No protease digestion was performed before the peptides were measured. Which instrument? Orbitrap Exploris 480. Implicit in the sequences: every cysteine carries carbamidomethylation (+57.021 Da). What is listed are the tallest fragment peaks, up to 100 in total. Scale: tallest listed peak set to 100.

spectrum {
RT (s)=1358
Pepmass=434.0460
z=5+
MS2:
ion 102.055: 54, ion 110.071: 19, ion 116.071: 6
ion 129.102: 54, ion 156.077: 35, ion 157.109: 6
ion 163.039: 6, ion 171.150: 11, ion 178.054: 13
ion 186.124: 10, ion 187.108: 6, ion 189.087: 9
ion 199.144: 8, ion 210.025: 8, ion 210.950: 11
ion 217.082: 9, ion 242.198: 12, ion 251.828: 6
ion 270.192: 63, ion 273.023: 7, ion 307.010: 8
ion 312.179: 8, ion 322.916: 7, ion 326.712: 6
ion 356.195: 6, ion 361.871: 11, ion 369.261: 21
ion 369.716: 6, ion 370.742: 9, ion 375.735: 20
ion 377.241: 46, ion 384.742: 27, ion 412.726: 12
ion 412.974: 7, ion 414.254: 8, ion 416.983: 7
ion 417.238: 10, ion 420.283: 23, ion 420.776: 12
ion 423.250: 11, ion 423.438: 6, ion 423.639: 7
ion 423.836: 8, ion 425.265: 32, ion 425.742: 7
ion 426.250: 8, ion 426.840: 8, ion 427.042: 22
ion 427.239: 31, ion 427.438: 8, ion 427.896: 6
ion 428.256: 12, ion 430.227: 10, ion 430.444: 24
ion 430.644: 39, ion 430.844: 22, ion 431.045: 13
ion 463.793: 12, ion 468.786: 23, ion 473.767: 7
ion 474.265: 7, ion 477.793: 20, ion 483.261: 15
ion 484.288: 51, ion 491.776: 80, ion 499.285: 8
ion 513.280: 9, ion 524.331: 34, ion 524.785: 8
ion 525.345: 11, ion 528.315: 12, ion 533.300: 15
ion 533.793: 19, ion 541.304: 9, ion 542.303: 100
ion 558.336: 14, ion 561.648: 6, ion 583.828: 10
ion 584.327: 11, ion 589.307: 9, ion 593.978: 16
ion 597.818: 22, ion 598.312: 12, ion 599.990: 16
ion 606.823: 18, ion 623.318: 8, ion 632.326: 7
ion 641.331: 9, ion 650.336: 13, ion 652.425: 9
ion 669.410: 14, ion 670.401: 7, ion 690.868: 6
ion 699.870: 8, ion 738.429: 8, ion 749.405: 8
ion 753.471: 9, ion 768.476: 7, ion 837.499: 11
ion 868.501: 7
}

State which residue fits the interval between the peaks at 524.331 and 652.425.
The gap equals 128.094 and corresponds to lysine (K), which has a residue mass of 128.095.

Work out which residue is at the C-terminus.
Residue: histidine (H).

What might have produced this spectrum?
* RIVDGKVVSETNDTKVLRH: 99%

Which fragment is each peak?
156.077 y1, 312.179 y2, 425.265 y3, 524.331 y4, 652.425 y5, 326.712 y5^2, 753.471 y6, 377.241 y6^2, 251.828 y6^3, 868.501 y7, 491.776 y8^2, 606.823 y10^2, 650.336 y11^2, 699.870 y12^2, 749.405 y13^2, 561.648 y15^3, 599.990 y16^3, 270.192 b2, 369.261 b3, 484.288 b4, 541.304 b5, 669.410 b6, 768.476 b7, 384.742 b7^2, 477.793 b9^2, 542.303 b10^2, 361.871 b10^3, 425.742 y7-H2O^2, 483.261 y8-NH3^2, 597.818 y10-H2O^2, 598.312 y10-NH3^2, 641.331 y11-H2O^2, 690.868 y12-H2O^2, 375.735 b7-H2O^2, 468.786 b9-H2O^2, 533.300 b10-H2O^2, 533.793 b10-NH3^2, 583.828 b11-H2O^2, 584.327 b11-NH3^2, 242.198 a2, 430.444 parent-H2O^5, 430.644 parent-NH3^5, 171.150 int. VV-CO, 186.124 int. GK, 187.108 int. VS, 189.087 int. SE-CO, 199.144 int. VV, 217.082 int. SE, 102.055 immonium E, 110.071 immonium H, 430.844 parent-NH3^5 isotope, 431.045 parent-NH3^5 2nd isotope

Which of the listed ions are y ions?
y1, y2, y3, y4, y5, y6, y7, y8, y10, y11, y12, y13, y15 and y16.

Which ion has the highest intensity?
That's b10^2 at m/z 542.303, in other words the first 10 residues (RIVDGKVVSE), charge 2+.